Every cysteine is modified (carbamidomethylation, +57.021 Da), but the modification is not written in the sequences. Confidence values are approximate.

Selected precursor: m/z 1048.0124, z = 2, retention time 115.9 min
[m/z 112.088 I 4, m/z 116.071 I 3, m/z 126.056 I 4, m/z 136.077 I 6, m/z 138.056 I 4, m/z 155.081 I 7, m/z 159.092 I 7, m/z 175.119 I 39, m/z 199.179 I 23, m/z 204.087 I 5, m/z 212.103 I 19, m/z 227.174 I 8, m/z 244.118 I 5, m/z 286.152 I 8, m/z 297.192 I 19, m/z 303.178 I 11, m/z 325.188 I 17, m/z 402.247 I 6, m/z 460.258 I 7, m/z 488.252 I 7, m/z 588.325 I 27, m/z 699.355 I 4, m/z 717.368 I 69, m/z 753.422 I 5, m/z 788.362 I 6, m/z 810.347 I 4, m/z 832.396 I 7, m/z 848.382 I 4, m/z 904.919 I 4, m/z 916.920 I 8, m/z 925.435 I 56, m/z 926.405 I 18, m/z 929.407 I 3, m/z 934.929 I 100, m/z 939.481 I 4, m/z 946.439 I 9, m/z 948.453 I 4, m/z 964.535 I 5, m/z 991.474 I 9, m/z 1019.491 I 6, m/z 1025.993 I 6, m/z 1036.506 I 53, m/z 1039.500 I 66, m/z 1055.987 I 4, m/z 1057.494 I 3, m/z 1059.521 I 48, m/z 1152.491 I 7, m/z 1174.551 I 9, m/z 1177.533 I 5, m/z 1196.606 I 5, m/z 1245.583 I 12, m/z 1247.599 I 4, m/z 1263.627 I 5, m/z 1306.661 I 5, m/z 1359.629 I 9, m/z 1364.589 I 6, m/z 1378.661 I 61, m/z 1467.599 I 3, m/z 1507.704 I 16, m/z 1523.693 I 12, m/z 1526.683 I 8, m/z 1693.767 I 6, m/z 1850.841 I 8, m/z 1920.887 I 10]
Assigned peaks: no ion series assigned
Assignment: no confident match
Neutral mass: 2094.010 Da

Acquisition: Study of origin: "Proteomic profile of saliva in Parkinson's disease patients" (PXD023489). The sample is from Homo sapiens. Peptides were produced with trypsin as the protease. Instrument for these spectra: Q Exactive.